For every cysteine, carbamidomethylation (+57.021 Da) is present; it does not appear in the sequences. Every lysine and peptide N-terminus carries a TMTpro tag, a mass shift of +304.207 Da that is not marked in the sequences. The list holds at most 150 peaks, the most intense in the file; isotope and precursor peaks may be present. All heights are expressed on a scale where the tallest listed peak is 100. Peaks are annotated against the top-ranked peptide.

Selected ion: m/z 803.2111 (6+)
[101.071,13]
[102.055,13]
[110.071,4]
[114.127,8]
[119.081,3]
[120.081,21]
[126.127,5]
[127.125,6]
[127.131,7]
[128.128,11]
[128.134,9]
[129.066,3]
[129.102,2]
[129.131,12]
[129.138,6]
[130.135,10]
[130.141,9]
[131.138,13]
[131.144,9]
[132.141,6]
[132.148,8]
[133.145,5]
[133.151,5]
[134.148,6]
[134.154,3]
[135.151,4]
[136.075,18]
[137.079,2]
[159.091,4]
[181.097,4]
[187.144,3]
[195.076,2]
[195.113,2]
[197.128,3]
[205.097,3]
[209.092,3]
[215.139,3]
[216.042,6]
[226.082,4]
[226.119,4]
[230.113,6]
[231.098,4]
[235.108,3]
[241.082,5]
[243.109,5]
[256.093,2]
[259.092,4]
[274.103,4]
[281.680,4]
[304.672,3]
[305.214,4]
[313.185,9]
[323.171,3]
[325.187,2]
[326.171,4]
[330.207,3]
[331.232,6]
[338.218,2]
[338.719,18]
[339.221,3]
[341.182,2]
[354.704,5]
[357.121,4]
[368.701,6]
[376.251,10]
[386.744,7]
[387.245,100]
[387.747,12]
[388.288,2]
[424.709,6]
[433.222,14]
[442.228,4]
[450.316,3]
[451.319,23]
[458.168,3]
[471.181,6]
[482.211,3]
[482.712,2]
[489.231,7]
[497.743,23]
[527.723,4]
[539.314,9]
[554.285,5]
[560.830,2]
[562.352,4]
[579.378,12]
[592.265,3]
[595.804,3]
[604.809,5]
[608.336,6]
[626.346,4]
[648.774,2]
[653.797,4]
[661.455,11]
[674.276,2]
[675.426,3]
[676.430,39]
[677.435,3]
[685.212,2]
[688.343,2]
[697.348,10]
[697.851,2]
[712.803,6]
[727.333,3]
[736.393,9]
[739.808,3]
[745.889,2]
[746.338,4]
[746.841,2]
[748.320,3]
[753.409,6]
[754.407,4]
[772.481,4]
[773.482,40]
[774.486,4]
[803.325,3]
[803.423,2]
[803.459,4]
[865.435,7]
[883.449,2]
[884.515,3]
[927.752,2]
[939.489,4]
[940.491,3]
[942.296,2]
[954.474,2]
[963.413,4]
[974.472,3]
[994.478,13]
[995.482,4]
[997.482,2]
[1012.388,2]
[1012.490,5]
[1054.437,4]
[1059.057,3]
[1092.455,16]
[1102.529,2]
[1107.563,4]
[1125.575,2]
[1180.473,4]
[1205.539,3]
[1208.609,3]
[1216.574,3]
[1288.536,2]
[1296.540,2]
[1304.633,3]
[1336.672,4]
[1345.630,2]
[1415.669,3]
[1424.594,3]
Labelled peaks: 451.319 y1+; 579.378 y2+; 676.430 y3+; 338.719 y3++; 773.482 y4+; 387.245 y4++; 1059.057 y15++; 376.251 b1+; 539.314 b2+; 963.413 b5+; 1092.455 b6+; 1205.539 b7+; 562.352 y2-NH3+; 281.680 y2-NH3++; 330.207 y3-NH3++; 884.515 y5-NH3+; 608.336 b3-H3PO4+; 736.393 b4-H3PO4+; 865.435 b5-H3PO4+; 994.478 b6-H3PO4+; 1107.563 b7-H3PO4+; 1208.609 b8-H3PO4+; 1336.672 b9-H3PO4+; 187.144 IT-CO internal; 195.113 PP internal; 197.128 IT-H2O internal; 205.097 GF internal; 215.139 IT internal; 226.119 QP internal; 230.113 TQ internal; 231.098 ET internal; 241.082 EE-H2O internal; 243.109 QN internal; 256.093 TGD-H2O internal; 259.092 EE internal; 274.103 TGD internal; 323.171 QPP internal; 357.121 LY[Phospho] internal; 458.168 TLY[Phospho] internal; 101.071 Imm-Q; 102.055 Imm-E; 110.071 Imm-H; 120.081 Imm-F; 136.075 Imm-Y; 216.042 Imm-Y(ph); 305.214 tag ion; 126.127 reporter; 127.125 reporter; 127.131 reporter; 128.128 reporter; 128.134 reporter; 129.131 reporter; 129.138 reporter; 130.135 reporter; 130.141 reporter; 131.138 reporter; 131.144 reporter; 132.141 reporter; 132.148 reporter; 133.145 reporter; 133.151 reporter; 134.148 reporter; 134.154 reporter; 135.151 reporter; 137.079 Imm-Y isotope; 339.221 y3++ isotope; 387.747 y4++ isotope; 677.435 y3+ isotope; 774.486 y4+ isotope; 995.482 b6-H3PO4+ isotope
Ranking:
1) AYS[Phospho]QEEITQGFEETGDTLY[Phospho]APYSTHFQLQNQPPQK (tentative)
2) AYS[Phospho]QEEITQGFEETGDTLYAPY[Phospho]STHFQLQNQPPQK (speculative)
3) AYS[Phospho]QEEITQGFEET[Phospho]GDTLYAPYSTHFQLQNQPPQK (speculative)
4) AYS[Phospho]QEEITQGFEETGDT[Phospho]LYAPYSTHFQLQNQPPQK (speculative)
These differ only in where the modification sits.
Protein match: Retinoic acid-induced protein 3 (GPRC5A, Q8NFJ5) | Position in protein: 299-333 | Species: Homo sapiens

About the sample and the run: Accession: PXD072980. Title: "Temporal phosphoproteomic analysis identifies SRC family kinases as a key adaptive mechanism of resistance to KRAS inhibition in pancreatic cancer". Sample: Homo sapiens. The sample: strain: Panc 04.03; material: pancreatic cancer cells. The protease used was trypsin. Fragmentation by HCD; spectra measured on Orbitrap Exploris 480.